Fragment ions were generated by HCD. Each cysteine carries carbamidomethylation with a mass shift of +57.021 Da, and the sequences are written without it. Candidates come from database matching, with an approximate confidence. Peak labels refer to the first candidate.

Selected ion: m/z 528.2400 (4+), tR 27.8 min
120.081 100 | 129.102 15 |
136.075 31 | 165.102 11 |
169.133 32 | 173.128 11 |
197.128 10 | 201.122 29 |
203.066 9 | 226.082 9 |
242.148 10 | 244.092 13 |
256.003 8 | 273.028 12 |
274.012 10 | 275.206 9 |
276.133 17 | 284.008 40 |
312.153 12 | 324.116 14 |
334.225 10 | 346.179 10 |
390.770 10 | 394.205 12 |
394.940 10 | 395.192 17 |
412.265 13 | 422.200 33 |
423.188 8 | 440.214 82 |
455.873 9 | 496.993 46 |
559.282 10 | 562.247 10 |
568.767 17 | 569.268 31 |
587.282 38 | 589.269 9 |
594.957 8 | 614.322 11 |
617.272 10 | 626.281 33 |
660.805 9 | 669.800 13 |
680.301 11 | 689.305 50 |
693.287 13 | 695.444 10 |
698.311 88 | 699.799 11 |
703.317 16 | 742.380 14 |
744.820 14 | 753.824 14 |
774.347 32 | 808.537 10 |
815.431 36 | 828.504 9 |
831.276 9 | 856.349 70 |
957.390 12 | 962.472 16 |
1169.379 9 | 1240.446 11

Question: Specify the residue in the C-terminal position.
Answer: K, that is, lysine.

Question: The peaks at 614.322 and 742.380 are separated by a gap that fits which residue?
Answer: The gap equals 128.058 and corresponds to glutamine (Q), which has a residue mass of 128.059.

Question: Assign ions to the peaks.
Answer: 120.081 is immonium F | 129.102 is y1-H2O | 136.075 is immonium Y | 169.133 is int. PV-CO | 197.128 is int. PV | 203.066 is int. SD | 226.082 is b2-H2O | 244.092 is b2 | 275.206 is y2 | 276.133 is int. FQ | 312.153 is int. DPV | 324.116 is b3-NH3 | 412.265 is y3 | 422.200 is b4-H2O | 423.188 is b4-NH3 | 440.214 is b4 | 559.282 is a5 | 568.767 is y10++ | 569.268 is b5-H2O | 587.282 is b5 | 614.322 is y5 | 617.272 is y11-H2O++ | 626.281 is y11++ | 669.800 is y12++ | 689.305 is y13-H2O++ | 698.311 is y13++ | 742.380 is y6 | 753.824 is y14-NH3++ | 957.390 is b9-NH3 | 962.472 is y8

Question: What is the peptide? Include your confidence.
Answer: QDPVFQGSDSSGYQSDHKK
ID confidence: 99%

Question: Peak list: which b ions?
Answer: b2, b4 and b5.

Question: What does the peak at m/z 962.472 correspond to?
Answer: The ion observed at m/z 962.472 is y8. It represents the last 8 residues (GYQSDHKK), charge 1+.